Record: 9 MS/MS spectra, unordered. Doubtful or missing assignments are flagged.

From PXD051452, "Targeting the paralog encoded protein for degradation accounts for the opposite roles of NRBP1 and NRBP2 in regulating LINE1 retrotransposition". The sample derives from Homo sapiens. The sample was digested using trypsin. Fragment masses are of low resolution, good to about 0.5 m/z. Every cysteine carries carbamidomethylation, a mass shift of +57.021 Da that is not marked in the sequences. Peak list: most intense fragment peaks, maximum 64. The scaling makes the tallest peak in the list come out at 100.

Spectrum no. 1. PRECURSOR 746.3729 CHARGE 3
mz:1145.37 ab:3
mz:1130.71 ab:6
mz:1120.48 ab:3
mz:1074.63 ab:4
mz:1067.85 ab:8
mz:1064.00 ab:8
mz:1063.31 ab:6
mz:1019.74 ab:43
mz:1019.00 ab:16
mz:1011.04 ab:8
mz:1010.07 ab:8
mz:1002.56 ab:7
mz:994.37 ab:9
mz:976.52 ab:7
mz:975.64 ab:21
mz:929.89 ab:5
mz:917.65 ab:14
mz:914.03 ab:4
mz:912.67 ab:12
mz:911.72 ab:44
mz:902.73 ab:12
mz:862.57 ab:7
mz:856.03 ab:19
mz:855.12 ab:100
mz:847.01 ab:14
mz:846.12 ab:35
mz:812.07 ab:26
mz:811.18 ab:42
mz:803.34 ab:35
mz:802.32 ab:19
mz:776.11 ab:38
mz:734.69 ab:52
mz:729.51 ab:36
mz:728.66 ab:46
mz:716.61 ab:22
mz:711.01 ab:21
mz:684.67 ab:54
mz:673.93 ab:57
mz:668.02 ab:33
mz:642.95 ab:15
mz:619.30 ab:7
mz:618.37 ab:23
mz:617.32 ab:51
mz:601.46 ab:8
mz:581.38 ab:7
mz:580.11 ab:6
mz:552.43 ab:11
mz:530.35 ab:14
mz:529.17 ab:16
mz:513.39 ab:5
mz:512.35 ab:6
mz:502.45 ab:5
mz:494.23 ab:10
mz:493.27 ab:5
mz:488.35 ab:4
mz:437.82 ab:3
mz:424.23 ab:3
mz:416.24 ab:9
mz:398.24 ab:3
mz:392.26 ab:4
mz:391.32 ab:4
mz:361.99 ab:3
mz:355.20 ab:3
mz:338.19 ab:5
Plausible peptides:
1) LSSQISAGEEKW(kyn)NSVSPASAGK	90%
Precursor mass error: -0.1 ppm
Share of listed intensity explained: 38%
Cleavages seen: 12 of 21
Protein match: Protein LYRIC (MTDH, Q86UE4)
Residues: 293-314
Annotated peaks:
y4 361.99
b4-H2O 398.24
b4 416.24
b5 529.17
y7 617.32
y8 716.61
y15^2+ 776.11
y9 803.34
b15^2+ or y16^2+ 811.18
y17^2+ 855.12
y18^2+ 911.72
y10 917.65
y19^2+ 975.64
b10 1002.56
y20^2+ 1019.00
b11 1130.71

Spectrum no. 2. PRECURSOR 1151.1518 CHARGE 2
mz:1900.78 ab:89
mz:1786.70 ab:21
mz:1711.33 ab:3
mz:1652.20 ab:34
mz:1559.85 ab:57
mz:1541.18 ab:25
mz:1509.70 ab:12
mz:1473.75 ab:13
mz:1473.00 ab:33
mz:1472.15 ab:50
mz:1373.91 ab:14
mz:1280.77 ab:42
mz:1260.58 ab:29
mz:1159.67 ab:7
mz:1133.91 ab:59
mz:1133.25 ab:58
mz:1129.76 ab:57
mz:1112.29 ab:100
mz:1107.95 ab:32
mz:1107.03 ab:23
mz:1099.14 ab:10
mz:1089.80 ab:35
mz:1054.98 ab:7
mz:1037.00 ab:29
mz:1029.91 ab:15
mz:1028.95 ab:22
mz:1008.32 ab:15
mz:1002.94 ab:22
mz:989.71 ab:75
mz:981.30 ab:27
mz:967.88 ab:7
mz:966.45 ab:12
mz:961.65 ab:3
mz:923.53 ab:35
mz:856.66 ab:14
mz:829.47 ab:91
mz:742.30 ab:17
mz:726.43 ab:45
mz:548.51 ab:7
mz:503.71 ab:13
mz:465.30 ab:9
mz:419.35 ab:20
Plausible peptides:
1) (+26)-IAIPGLAGAGNSVLLVSNLNPER	40%
Annotated peaks:
y6 742.30
y7 829.47
b11 961.65
y20^2+ 989.71
y21-H2O^2+ 1037.00
b14 1260.58
b15 1373.91
b17 1559.85
b19 1786.70
b20 1900.78

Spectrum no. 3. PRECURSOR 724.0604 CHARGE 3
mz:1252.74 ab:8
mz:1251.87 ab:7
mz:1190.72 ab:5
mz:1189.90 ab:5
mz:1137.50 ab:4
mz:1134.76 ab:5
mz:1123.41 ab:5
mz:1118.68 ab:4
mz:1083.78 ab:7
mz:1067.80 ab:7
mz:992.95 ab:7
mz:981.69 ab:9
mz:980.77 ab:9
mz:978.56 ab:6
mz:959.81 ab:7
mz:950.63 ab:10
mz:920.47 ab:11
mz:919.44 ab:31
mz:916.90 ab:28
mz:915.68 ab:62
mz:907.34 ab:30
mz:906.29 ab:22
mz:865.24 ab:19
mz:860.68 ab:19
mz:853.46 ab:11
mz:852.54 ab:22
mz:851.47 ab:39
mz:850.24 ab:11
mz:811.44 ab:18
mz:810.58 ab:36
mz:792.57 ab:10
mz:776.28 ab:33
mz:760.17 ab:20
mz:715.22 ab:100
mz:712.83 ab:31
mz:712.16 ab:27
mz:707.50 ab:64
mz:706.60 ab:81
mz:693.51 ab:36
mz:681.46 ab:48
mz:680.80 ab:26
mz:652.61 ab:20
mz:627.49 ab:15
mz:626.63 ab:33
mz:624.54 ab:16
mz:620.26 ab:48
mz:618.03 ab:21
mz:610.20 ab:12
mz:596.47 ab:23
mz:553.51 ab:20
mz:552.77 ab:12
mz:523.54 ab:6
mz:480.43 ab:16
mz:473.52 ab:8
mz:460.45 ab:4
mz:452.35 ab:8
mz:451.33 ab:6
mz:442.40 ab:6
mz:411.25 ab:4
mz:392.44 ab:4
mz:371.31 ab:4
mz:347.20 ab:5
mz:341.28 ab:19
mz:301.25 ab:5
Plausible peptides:
1) RPPTPAPW(ox)PSSGLGTPLTPPK	60%
2) RPPTPAP(ox)WPSSGLGTPLTPPK	10%
Annotated peaks for the first candidate:
y3 341.28
y4 442.40
b4 452.35
b8^2+ 460.45
b10^2+ 552.77
b6 620.26
b12^2+ 624.54
y13^2+ 626.63
y6 652.61
b13^2+ 680.80
b15^2+ 760.17
y15^2+ 776.28
y8-H2O 792.57
y8 810.58
b17^2+ 865.24
b18^2+ 915.68
b8 919.44
b8 M+1 920.47
y10 980.77
y11 1067.80
b11 1190.72
y13 1251.87

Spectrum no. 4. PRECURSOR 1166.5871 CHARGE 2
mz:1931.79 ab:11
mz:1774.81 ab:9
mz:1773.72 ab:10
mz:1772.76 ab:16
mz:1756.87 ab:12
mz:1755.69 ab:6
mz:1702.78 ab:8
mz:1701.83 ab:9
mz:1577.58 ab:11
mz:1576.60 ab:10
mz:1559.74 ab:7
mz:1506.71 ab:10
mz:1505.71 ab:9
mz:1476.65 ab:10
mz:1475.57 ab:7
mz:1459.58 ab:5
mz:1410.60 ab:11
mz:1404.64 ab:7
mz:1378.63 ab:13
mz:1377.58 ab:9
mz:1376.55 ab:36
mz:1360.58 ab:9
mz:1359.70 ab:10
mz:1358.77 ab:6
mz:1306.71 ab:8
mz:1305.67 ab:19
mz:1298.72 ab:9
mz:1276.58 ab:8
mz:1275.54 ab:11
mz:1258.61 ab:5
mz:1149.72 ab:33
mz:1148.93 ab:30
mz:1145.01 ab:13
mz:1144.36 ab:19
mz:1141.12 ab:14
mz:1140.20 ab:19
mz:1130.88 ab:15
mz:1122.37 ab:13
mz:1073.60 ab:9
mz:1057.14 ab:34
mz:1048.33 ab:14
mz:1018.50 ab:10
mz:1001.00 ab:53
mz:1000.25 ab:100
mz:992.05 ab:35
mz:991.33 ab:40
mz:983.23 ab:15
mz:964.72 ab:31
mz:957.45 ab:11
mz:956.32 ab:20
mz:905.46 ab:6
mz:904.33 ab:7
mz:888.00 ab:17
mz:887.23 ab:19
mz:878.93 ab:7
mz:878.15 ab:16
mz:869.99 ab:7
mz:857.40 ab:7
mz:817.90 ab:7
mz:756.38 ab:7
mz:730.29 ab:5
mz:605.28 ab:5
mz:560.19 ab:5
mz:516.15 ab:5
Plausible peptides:
1) IQERSLCVASPGFNVTPSDVR	25%
2) (ac)-RVTFALPDDAETEDTGVLNVK	20%
Annotated peaks for the first candidate:
y7-NH3 756.38
b7 or y8 887.23
b9 1057.14
b10 1144.36
y12-NH3 1258.61
y12 1275.54
y12 M+1 1276.58
b12 1298.72
b14 1559.74

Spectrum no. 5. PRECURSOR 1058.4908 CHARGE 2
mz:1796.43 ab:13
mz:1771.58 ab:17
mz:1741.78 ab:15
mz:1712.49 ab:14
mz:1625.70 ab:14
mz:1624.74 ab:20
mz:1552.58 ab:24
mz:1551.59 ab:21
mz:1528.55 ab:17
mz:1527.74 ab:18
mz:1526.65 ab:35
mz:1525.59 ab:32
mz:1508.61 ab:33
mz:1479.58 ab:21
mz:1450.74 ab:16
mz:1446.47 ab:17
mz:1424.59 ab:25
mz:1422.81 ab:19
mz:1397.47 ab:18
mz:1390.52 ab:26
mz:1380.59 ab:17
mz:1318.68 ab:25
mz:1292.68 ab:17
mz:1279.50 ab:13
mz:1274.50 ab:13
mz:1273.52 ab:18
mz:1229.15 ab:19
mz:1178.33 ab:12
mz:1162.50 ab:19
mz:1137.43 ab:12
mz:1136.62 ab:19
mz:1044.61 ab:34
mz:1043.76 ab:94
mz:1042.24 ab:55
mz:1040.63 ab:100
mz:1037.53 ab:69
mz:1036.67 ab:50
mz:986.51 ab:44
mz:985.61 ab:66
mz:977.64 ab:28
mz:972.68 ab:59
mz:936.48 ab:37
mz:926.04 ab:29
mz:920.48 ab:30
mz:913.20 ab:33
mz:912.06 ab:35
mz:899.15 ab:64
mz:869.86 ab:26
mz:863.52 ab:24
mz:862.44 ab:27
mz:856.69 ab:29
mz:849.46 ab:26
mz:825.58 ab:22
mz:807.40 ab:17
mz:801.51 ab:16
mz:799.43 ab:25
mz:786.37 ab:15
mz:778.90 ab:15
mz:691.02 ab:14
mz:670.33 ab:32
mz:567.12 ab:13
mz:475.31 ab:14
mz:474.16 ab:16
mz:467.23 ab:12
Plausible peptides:
1) (+26)-SYQSVTCQVTHEGHTVEK	55%
Annotated peaks:
b4-H2O 474.16
y6 670.33
y7 799.43
y15^2+ 856.69
y16^2+ 920.48
y8 936.48
b17^2+ 985.61
y9 1037.53
y10 1136.62
y10 M+1 1137.43
b10-H2O 1162.50
y12 1424.59
b12 1446.47
y13 1525.59
y13 M+1 1526.65
y14 1624.74
y14 M+1 1625.70
b15 1741.78

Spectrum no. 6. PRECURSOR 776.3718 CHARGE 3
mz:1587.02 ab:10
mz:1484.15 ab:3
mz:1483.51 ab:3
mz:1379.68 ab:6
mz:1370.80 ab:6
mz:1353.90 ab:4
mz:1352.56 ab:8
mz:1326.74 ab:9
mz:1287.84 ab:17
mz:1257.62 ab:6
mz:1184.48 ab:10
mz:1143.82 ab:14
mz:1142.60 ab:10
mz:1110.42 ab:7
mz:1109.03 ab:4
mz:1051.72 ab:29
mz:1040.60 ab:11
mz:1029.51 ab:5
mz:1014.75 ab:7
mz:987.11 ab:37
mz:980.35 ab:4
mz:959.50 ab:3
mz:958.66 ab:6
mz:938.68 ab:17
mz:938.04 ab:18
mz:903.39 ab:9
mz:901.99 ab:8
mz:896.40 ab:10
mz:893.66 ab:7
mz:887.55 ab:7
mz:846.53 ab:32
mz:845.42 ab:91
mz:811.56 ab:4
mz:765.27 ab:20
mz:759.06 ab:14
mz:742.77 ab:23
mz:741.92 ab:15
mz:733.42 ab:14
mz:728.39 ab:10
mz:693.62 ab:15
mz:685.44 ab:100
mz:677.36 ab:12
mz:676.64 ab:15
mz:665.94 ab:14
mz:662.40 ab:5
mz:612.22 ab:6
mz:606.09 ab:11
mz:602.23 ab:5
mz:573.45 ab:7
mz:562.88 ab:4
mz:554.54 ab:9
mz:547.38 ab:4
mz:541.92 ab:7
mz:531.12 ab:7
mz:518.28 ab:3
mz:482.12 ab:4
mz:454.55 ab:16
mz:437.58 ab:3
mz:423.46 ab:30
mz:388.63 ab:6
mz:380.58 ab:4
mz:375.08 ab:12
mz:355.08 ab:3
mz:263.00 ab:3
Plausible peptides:
1) (+26)-QAEVANQETKEDLPAENGETK	85%
Precursor mass error: +0.5 ppm
Share of listed intensity explained: 56%
Cleavages seen: 9 of 20
Protein match: Non-histone chromosomal protein HMG-14 (HMGN1, P05114)
Residues: 62-82
Annotated peaks:
b3 355.08
y8^2+ 423.46
b10-H2O^2+ 554.54
y12^2+ 665.94
b12-H2O^2+ 676.64
y6 677.36
b12^2+ 685.44
b13^2+ 741.92
y8 845.42
y8 M+1 846.53
b8 896.40
y16^2+ 901.99
b17-H2O^2+ 938.68
y9 958.66
y9 M+1 959.50
y18^2+ 987.11
b19^2+ 1040.60
y19^2+ 1051.72
y11-H2O 1184.48
b12-NH3 1352.56

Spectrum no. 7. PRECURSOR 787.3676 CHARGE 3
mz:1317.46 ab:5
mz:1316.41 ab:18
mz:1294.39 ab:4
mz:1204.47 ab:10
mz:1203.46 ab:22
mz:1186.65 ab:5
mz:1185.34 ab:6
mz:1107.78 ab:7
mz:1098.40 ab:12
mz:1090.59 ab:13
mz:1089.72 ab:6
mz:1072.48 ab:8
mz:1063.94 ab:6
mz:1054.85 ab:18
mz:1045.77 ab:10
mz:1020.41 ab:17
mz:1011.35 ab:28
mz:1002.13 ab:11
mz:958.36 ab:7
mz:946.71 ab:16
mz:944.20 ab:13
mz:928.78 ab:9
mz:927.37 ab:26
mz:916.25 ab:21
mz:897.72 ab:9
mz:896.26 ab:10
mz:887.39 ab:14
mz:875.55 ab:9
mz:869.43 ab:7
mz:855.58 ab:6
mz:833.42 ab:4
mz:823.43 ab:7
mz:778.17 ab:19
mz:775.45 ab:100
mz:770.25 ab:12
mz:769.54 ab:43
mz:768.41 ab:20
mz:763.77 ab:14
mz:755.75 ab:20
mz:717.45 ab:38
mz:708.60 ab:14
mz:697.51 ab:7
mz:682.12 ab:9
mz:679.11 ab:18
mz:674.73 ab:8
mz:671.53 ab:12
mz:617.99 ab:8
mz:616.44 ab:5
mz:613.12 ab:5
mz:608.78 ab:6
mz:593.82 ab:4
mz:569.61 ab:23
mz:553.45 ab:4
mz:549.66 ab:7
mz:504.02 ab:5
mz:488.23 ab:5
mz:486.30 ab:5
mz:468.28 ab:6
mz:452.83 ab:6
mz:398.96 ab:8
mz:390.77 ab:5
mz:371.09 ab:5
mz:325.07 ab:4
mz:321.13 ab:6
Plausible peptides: no peptide assigned

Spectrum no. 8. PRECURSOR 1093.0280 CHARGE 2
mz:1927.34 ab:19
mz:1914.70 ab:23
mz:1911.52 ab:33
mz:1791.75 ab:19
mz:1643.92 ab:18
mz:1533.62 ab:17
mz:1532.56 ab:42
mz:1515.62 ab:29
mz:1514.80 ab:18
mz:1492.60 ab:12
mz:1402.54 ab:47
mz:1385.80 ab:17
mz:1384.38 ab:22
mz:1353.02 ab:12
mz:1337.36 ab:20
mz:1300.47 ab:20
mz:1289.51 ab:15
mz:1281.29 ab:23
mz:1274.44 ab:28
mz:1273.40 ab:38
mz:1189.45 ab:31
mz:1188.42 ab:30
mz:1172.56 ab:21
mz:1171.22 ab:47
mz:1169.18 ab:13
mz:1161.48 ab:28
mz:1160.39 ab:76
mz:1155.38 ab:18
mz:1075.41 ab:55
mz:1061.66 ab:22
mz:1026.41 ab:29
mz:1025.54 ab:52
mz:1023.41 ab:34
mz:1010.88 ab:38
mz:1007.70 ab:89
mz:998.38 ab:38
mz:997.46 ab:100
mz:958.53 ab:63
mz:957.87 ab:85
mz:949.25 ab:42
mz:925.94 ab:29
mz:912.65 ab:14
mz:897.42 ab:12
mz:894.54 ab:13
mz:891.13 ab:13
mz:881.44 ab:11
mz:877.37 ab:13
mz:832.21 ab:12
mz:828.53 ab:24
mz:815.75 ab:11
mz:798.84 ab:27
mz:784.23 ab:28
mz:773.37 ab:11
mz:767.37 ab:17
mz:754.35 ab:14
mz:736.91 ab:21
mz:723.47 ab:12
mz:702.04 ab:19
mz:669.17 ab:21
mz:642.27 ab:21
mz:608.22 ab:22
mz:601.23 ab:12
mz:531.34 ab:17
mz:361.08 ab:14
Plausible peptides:
1) GNVPSSELQIYTW(ox)M(ox)DATLK	70%
Annotated peaks:
y3 361.08
b8-NH3 767.37
b8 784.23
y16^2+ 957.87
y8 997.46
y8 M+1 998.38
y17^2+ 1007.70
b10 1025.54
b10 M+1 1026.41
y9 1160.39
y9 M+1 1161.48
b11 1188.42
y10 1273.40
y10 M+1 1274.44
b12 1289.51
y12 1514.80
y13 1643.92
y16 1914.70

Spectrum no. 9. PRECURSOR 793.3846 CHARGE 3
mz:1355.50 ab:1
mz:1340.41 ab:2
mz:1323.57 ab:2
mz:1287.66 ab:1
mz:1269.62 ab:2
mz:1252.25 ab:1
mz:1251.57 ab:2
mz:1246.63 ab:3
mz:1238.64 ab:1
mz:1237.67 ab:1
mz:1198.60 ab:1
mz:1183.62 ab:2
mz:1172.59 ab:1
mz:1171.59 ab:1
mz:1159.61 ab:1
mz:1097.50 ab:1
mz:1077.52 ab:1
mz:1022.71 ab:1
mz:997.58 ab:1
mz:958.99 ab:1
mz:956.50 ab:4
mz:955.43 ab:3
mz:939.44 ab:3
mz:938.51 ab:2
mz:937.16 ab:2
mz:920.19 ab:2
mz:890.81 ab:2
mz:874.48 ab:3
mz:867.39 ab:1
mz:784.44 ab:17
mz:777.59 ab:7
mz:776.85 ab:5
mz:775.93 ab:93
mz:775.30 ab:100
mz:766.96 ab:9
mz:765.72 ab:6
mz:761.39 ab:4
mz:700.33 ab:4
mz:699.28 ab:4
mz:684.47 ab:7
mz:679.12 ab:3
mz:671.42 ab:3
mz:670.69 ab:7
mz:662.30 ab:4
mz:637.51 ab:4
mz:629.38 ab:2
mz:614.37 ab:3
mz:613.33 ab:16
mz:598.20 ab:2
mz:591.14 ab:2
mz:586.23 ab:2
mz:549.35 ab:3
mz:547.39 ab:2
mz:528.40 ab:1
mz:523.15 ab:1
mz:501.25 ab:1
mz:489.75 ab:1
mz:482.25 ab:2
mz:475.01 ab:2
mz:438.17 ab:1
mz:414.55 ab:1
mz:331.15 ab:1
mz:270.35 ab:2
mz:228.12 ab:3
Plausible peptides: none found